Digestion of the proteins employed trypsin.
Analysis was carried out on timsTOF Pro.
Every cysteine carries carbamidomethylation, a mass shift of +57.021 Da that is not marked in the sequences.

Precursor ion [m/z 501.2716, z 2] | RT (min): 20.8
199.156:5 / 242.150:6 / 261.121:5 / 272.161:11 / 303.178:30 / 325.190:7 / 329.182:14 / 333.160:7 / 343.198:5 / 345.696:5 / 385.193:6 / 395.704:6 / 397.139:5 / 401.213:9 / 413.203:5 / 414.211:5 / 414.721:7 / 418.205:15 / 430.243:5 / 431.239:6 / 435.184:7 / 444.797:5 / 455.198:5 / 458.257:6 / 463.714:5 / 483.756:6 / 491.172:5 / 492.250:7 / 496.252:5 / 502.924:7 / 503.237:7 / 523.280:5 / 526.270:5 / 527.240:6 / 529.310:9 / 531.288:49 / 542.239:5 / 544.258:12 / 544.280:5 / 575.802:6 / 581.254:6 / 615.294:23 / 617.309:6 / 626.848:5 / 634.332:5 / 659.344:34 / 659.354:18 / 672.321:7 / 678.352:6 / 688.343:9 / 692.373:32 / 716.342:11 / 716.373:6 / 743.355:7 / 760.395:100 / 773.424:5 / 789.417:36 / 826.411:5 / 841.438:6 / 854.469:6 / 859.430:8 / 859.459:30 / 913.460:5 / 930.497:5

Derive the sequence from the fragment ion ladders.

Precursor neutral mass is 1000.529 Da (m/z 501.2716, charge state 2+).

y series, read from the C-terminus, beginning at water plus a proton (19.018):
y 303.178: +284.160 = a gap, perhaps Q + R
y 418.205: +115.027 = D
y 531.288: +113.083 = L/I
y 659.344: +128.056 = Q
y 760.395: +101.051 = T
y 859.459: +99.064 = V
y 930.497: +71.038 = A
The last y ion falls 71.04 short of MH+, which corresponds to A

Reading from the N-terminal end, the b series starts at a proton (1.007):
b 242.150: +241.143 = a gap, perhaps L/I + Q
b 343.198: +101.048 = T

Together the steps give AAVTQLD<284.160>, with each open stretch written as its mass. I and L are not distinguished.

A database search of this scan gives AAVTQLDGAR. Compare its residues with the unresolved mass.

284.160: GAR, 284.160 by calculation
The peptide's calculated mass is 1000.530 Da.

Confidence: 99%
Assigned peaks: 760.395 = y7, 531.288 = y5, 659.344 = y6, 303.178 = y3, 859.459 = y8, 418.205 = y4, 329.182 = internal-VTQ, 272.161 = internal-AVT, 325.190 = b4-H2O, 242.150 = b3, 930.497 = y9, 343.198 = b4